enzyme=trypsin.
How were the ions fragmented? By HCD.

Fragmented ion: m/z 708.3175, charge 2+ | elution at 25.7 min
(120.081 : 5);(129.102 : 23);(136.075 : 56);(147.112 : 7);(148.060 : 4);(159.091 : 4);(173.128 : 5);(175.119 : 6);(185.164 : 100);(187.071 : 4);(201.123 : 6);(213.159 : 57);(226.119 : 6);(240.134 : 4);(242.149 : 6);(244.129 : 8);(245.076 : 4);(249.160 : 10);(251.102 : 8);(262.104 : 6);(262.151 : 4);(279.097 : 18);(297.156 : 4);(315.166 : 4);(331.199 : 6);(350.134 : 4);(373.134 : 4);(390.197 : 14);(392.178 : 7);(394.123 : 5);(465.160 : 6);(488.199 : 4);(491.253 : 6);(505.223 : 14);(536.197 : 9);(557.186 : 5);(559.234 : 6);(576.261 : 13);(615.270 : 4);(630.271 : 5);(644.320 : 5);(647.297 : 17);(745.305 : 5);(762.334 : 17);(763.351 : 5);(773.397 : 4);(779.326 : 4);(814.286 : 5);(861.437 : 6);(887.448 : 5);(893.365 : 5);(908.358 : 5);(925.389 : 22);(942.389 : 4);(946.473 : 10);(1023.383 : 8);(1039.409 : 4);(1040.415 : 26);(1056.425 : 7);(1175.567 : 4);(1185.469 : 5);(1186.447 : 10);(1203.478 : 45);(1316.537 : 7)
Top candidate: VLYDYDAADKNE (99%)
Calculated monoisotopic mass: 1414.6252 Da
Bond coverage: 10 of 11
From protein: Endophilin-B1 (SH3GLB1, A0A2B4SB56)
Residues: 291-302
Observed mass: 1414.620 Da
Residues the ladder does not order: V1-L2
Peak annotations: 185.164 [a2+], 213.159 [b2+], 136.075 [Imm-Y], 1203.478 [y10+], 1040.415 [y9+], 925.389 [y8+], 279.097 [internal YD], 762.334 [y7+], 647.297 [y6+], 505.223 [y4+], 390.197 [y3+], 576.261 [y5+], 1186.447 [y10-NH3+], 244.129 [internal DK], 251.102 [internal YD-CO], 1023.383 [y9-NH3+], 392.178 [internal LYD], 465.160 [internal DYDA], 262.104 [y2+], 491.253 [b4+], 559.234 [y5-NH3+], 908.358 [y8-NH3+], 557.186 [internal YDYD], 745.305 [y7-NH3+], 394.123 [internal DYD], 1185.469 [y10-H2O+], 630.271 [y6-NH3+], 315.166 [internal ADK], 148.060 [y1+], 245.076 [y2-NH3+], 350.134 [internal YDA], 373.134 [internal DAAD], 187.071 [internal DA], 488.199 [y4-NH3+]